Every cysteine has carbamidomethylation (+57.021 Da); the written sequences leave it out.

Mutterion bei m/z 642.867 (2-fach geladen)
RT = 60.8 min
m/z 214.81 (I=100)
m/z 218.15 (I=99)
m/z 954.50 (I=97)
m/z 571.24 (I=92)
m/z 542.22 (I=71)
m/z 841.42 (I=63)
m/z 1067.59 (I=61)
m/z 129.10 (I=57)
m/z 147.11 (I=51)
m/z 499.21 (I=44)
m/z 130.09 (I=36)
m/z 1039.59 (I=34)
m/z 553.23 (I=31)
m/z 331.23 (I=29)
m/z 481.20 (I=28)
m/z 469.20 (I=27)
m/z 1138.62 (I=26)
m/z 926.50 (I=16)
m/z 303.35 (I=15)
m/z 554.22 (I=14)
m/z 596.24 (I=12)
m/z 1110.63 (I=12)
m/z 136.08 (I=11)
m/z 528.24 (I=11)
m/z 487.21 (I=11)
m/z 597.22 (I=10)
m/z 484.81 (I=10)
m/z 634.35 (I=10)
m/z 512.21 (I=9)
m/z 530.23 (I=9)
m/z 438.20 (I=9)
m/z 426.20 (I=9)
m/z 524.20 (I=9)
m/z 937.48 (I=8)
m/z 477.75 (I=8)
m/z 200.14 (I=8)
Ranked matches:
  NSDGRPTLIIAK (almost certain, 98%)
PTMs: none
Theoretical neutral mass: 1283.7197 Da
Matched intensity: 55%
Bonds covered: 6 of 11
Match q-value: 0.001
Protein: Transketolase (tkt, B9L6S7)
Location: 226-237
Precursor neutral mass: 1283.719 Da
Stretches of unproven order: N1-D3, G4-R5, P6-L8
Peak annotations:
  218.15 y2
  954.50 b9
  841.42 b8
  1067.59 b10
  129.10 y1-H2O
  147.11 y1
  130.09 y1-NH3
  1039.59 a10
  331.23 y3
  1138.62 b11
  926.50 a9
  1110.63 a11
  484.81 y9++
  634.35 p-NH3++
  530.23 b5
  477.75 b9++
  200.14 y2-H2O

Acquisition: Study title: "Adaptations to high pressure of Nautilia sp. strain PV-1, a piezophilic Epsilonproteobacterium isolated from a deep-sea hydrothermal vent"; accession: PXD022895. Organism: Nautilia sp. PV-1. Sample details: strain: PV-1; material: cells; genome: NZ_CP026530. Digestion protease: trypsin. The experiment used Q Exactive HF as its mass spectrometer.